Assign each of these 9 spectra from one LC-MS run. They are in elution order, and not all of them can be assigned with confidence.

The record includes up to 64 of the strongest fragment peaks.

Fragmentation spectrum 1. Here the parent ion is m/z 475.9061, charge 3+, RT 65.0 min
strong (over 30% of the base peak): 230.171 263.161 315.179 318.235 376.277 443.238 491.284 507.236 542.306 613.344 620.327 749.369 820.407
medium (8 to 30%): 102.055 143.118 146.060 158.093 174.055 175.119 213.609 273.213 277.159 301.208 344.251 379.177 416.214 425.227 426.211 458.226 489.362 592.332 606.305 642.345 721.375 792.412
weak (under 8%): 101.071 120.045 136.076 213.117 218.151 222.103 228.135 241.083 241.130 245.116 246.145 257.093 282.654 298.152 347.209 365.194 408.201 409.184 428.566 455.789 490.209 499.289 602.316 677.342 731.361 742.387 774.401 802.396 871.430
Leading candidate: [TMT6plex]-AW[Trp->Kynurenin]EEAVQGM[Oxidation]R
How sure: high, 90%
Could also be: none
Modified residues: a TMT 6/10/11-plex tag on the N-terminus, oxidation to kynurenine on W2 and oxidation on M9 | Error: +3.1 ppm | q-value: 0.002 | Observed mass: 1424.696 Da
Ions assigned: 443.238 y4-CH4SO, 749.369 b4, 620.327 b3, 230.171 tag ion, 542.306 y5-CH4SO, 315.179 y3-CH4SO, 820.407 b5, 507.236 y4, 613.344 y6-CH4SO, 491.284 b2, 379.177 y3, 721.375 a4, 175.119 y1, 301.208 b1, 592.332 a3, 102.055 E immonium, 792.412 a5, 158.093 y1-NH3, 606.305 y5, 273.213 a1, 677.342 y6, 731.361 b4-H2O, 490.209 y4-NH3, 742.387 y7-CH4SO, 802.396 b5-H2O, 871.430 y8-CH4SO, 602.316 b3-H2O, 101.071 Q immonium

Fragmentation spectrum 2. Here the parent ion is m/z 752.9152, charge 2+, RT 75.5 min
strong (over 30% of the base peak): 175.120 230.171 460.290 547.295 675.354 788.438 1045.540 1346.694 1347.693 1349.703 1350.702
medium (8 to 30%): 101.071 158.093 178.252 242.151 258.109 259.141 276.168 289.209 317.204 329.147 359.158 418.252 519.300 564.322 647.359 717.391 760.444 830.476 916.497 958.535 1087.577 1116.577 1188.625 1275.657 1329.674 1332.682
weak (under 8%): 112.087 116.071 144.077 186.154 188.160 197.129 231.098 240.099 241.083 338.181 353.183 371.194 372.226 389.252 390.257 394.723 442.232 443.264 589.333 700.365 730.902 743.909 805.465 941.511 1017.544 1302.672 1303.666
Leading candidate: [TMT6plex]-STEQIQEALTR
How sure: very high, 99%
Could also be: none
Modified residues: a TMT 6/10/11-plex tag on the N-terminus | Error: +4.2 ppm | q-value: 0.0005 | Observed mass: 1503.816 Da | Termini: one end was not made by the enzyme
Ions assigned: 675.354 b4, 230.171 tag ion, 788.438 b5, 175.120 y1, 547.295 b3, 460.290 y4, 1045.540 b7, 916.497 b6, 317.204 b1, 958.535 y8, 1116.577 b8, 259.141 y2-NH3, 258.109 internal EQ, 1188.625 y10, 647.359 a4, 1087.577 y9, 760.444 a5, 418.252 b2, 276.168 y2, 519.300 a3, 830.476 y7, 289.209 a1, 242.151 internal QI, 717.391 y6, 158.093 y1-NH3, 329.147 internal QEA, 359.158 internal TEQ, 101.071 Q immonium, 390.257 a2, 1017.544 a7, 353.183 internal EQI-H2O, 371.194 internal EQI, 372.226 y3-NH3, 589.333 y5, 743.909 prec-H2O++, 240.099 internal EQ-H2O, 941.511 y8-NH3, 389.252 y3, 700.365 y6-NH3, 231.098 internal TE, 442.232 internal IQEA, 443.264 y4-NH3, 112.087 R-NH3 immonium

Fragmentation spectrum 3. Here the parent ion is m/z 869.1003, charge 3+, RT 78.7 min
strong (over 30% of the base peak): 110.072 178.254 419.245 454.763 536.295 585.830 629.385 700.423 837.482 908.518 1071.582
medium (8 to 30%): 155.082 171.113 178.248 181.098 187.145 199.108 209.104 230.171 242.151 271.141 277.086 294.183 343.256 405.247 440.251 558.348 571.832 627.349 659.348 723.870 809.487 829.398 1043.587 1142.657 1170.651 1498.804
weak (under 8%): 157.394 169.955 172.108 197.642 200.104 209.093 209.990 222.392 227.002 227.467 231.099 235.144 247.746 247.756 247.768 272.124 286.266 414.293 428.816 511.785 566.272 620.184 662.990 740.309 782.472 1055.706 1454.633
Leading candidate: [TMT6plex]-IAGSAAHAYVM[Oxidation]ENGGTTEPTIQAA
How sure: high, 90%
Could also be: none
Modified residues: a TMT 6/10/11-plex tag on the N-terminus and oxidation on M11 | Error: +3.8 ppm | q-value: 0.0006 | Observed mass: 2604.279 Da | Termini: one end was not made by the enzyme
Ions assigned: 700.423 b6, 454.763 b8++, 419.245 b7++, 536.295 b9++, 110.072 H immonium, 629.385 b5, 908.518 b8, 837.482 b7, 1071.582 b9, 585.830 b10++, 1170.651 b10, 271.141 y3-H2O, 181.098 internal PT-H2O, 230.171 tag ion, 242.151 internal IQ, 199.108 internal PT, 171.113 internal PT-CO, 659.348 b11++, 809.487 a7, 558.348 b4, 723.870 b12++, 343.256 b1, 440.251 internal PTIQ, 829.398 b15-NH3++, 1043.587 a9, 209.104 internal AH, 277.086 internal M[Oxidation]E, 1142.657 a10, 200.104 internal QA, 231.099 internal TE, 414.293 b2, 172.108 internal QA-CO, 272.124 y3-NH3

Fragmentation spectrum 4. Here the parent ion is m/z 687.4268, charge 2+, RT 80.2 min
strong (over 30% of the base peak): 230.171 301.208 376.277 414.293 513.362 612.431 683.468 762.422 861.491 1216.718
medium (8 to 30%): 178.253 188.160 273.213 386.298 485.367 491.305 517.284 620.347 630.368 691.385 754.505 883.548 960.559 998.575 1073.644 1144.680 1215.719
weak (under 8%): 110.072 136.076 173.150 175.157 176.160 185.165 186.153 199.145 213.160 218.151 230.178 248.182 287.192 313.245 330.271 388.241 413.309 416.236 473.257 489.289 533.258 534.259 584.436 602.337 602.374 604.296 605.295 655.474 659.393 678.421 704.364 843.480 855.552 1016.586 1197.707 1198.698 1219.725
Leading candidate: [TMT6plex]-ALVVAAEDK[TMT6plex]
How sure: very high, 99%
Could also be: none
Modified residues: a TMT 6/10/11-plex tag on the N-terminus and a TMT 6/10/11-plex tag on K9 | Error: +4.3 ppm | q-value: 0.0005 | Observed mass: 1372.839 Da | Termini: one end was not made by the enzyme
Ions assigned: 230.171 tag ion, 414.293 b2, 513.362 b3, 301.208 b1, 376.277 y1, 612.431 b4, 762.422 y5, 861.491 y6, 683.468 b5, 273.213 a1, 691.385 y4, 960.559 y7, 386.298 a2, 491.305 y2, 998.575 b8, 620.347 y3, 1073.644 y8, 485.367 a3, 754.505 b6, 883.548 b7, 584.436 a4, 602.337 y3-H2O, 213.160 internal LV, 678.421 prec-H2O++, 655.474 a5, 185.165 internal LV-CO, 843.480 y6-H2O, 855.552 a7, 199.145 internal VV

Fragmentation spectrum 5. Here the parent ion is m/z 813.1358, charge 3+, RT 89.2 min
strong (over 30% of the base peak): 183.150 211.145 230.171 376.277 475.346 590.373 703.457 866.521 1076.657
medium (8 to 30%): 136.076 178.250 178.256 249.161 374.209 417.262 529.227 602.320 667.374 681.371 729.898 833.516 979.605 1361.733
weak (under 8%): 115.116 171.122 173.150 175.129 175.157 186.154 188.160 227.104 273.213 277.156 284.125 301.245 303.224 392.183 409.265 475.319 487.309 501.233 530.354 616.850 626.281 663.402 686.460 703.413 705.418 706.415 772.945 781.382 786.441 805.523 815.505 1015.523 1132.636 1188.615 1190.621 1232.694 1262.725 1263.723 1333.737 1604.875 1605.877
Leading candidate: no reliable match
Observed mass: 2436.386 Da

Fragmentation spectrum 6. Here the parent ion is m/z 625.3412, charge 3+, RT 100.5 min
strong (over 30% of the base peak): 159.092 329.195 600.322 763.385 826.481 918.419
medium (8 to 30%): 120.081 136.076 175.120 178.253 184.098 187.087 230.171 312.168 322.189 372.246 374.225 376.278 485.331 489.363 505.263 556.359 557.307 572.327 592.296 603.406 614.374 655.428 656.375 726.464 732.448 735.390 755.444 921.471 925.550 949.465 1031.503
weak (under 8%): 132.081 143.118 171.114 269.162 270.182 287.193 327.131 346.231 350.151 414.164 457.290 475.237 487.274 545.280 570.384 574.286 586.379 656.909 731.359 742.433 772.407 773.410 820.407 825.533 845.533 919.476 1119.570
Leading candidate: [TMT6plex]-GSPEYWVAVVK[Succinyl]PGR
How sure: high, 90%
Could also be: none
Modified residues: a TMT 6/10/11-plex tag on the N-terminus and succinylation on K11 | Error: +4.3 ppm | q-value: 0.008 | Observed mass: 1873.002 Da
Ions assigned: 159.092 W immonium, 763.385 b5, 600.322 b4, 826.481 y7, 329.195 y3, 230.171 tag ion, 136.076 Y immonium, 735.390 a5, 949.465 b6, 656.375 y5, 755.444 y6, 312.168 y3-NH3, 557.307 y4, 175.120 y1, 374.225 b2, 925.550 y8, 572.327 a4, 921.471 a6, 773.410 b11++, 287.193 b1, 1119.570 b8, 171.114 internal VA, 143.118 internal VA-CO, 346.231 a2, 350.151 internal YW, 270.182 internal VAV

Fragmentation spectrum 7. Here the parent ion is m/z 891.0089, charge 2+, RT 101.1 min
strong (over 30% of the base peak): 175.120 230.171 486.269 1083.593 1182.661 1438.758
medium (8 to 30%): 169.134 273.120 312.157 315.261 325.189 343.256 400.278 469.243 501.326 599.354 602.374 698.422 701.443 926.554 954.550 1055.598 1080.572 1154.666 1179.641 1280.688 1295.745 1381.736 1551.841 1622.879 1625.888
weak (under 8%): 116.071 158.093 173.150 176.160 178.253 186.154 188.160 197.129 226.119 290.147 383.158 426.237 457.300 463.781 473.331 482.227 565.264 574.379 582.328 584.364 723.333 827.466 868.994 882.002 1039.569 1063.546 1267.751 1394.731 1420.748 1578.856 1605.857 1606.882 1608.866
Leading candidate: [TMT6plex]-IGTTVN[Ammonia-loss]GVEVLPVDR
How sure: moderate, 70%
Could also be: none
Observed mass: 1780.003 Da
Ions assigned: 230.171 tag ion, 1083.593 b9, 175.120 y1, 1438.758 y14, 1182.661 b10, 486.269 y4, 315.261 a1, 343.256 b1, 954.550 b8, 926.554 a8, 469.243 y4-NH3, 698.422 y6, 602.374 b4, 1055.598 a9, 1295.745 b11, 1280.688 y12, 501.326 b3, 1179.641 y11, 400.278 b2, 1080.572 y10, 599.354 y5, 701.443 b5, 1154.666 a10, 169.134 internal PV-CO, 1381.736 y13, 312.157 internal PVD, 273.120 y2-NH3, 1606.882 b14, 473.331 a3, 158.093 y1-NH3, 290.147 y2, 197.129 internal PV, 584.364 b4-H2O, 383.158 internal N[Ammonia-loss]GVE, 882.002 prec-H2O++, 574.379 a4, 582.328 y5-NH3, 1267.751 a11, 827.466 y7, 1420.748 y14-H2O, 1063.546 y10-NH3

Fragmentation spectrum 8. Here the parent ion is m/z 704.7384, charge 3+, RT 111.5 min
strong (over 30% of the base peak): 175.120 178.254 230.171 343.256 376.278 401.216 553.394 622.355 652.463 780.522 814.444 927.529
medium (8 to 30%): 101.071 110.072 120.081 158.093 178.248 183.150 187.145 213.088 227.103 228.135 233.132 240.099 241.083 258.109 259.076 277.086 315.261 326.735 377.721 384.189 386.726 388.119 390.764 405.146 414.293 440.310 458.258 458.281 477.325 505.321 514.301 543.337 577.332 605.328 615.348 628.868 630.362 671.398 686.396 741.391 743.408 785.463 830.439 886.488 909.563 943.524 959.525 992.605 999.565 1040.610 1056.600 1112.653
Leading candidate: none found
Observed mass: 2111.193 Da

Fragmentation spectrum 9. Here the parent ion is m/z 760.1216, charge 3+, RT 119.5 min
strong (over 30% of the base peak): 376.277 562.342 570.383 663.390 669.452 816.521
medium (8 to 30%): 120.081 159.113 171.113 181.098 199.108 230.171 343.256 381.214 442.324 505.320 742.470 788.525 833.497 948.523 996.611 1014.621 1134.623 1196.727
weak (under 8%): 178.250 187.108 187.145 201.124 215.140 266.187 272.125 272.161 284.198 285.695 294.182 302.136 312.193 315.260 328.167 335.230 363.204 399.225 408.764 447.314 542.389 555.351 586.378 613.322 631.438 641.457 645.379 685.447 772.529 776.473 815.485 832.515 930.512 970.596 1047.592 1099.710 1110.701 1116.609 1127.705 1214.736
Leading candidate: unidentified
Observed mass: 2277.343 Da

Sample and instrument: The biological material was derived from Desulfitobacterium hafniense DCB-2. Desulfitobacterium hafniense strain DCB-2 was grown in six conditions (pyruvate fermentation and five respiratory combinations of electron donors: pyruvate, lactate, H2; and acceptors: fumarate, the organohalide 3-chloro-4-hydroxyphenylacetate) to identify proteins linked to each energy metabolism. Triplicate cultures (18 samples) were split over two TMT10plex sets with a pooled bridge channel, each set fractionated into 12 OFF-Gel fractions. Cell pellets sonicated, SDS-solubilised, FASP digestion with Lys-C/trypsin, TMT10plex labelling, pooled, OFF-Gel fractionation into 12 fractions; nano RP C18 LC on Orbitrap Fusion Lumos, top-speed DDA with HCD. Experimental condition: strain: DCB-2; material: cells; extract: OFF-Gel peptide fraction; fraction: 02. Peptides were produced with trypsin as the protease. Instrument: Orbitrap Fusion Lumos (fragmentation by HCD).